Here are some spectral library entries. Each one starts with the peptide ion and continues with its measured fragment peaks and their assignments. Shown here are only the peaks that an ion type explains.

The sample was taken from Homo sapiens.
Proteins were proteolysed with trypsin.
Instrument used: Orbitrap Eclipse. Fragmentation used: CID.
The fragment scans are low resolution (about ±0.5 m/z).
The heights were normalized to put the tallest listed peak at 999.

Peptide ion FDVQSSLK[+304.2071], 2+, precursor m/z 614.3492
451.30 / 999 "y1"
564.42 / 444 "y2"
605.50 / 381 "prec-18^2+"
738.51 / 307 "y4"
777.41 / 261 "b7"
651.45 / 235 "y3"
759.36 / 188 "b7-18"
452.30 / 160 "y1 isotope"
565.43 / 148 "y2 isotope"
577.25 / 118 "b5"
490.19 / 112 "b4"
664.26 / 89 "b6"
483.31 / 87 "y6^2+"
433.74 / 84 "y5^2+"
646.39 / 75 "b6-18"
866.45 / 69 "y5"
778.47 / 60 "b7 isotope"
Assignment confidence: 99%

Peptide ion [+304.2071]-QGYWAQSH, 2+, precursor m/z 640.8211
1125.55 / 999 "b7"
1038.49 / 877 "b6"
631.95 / 835 "prec-18^2+"
910.45 / 504 "b5"
1126.54 / 491 "b7 isotope"
839.44 / 425 "b4"
653.37 / 327 "b3"
1039.49 / 213 "b6 isotope"
243.16 / 195 "y2"
442.25 / 161 "y4"
1107.52 / 153 "b7-18"
625.29 / 152 "a3"
628.26 / 127 "y5"
911.49 / 123 "b5 isotope"
433.31 / 106 "b1"
354.15 / 94 "y3-17"
848.39 / 94 "y7"
811.49 / 80 "a4"
840.44 / 78 "b4 isotope"
Assignment confidence: 99%